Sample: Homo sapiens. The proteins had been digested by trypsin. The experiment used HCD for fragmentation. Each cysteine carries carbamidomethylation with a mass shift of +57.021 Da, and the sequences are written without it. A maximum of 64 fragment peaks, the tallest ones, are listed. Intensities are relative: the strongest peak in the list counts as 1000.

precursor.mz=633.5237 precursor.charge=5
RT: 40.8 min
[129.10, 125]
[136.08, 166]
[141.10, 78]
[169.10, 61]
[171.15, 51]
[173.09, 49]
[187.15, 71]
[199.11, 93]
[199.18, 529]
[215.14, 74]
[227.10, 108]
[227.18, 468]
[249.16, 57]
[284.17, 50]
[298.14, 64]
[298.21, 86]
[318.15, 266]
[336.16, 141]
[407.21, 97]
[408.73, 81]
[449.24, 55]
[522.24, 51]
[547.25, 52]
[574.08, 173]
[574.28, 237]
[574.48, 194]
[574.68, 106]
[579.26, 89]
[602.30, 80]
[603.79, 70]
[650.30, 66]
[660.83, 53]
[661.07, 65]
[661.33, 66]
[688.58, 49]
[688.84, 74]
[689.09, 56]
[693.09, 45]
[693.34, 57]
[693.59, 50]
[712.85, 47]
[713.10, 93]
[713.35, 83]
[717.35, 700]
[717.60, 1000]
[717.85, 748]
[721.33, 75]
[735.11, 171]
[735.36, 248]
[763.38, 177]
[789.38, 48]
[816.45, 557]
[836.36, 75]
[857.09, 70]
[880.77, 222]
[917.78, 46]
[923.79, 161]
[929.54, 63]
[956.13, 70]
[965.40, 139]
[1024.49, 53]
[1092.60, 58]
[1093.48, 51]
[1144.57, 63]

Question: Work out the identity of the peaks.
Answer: [(407.21, "y3 +TMR"), (522.24, "y4 +D"), (650.30, "y5 +Q"), (721.33, "y6 +A"), (836.36, "y7 +N(+0.98)"), (965.40, "y8 +E"), (547.25, "y9++ +K"), (603.79, "y10++ +I"), (789.38, "y13++ +LEE"), (1144.57, "y19++"), (763.38, "y19+++"), (857.09, "y22+++ +GSH"), (880.77, "y23+++ +A"), (923.79, "y24+++ +E"), (956.13, "y25+++ +P"), (574.08, "y25^5"), (227.18, "b2 +LL"), (298.21, "b3 +A"), (199.18, "a2"), (298.14, "internal APE"), (579.26, "internal PEAGSH"), (574.28, "y25^5 iso1"), (574.48, "y25^5 iso2"), (574.68, "y25^5 iso3")]

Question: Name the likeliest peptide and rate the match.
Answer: LLAPEAGSHPQQTQKLEEIKEN(+0.98)AQDTMR, 98%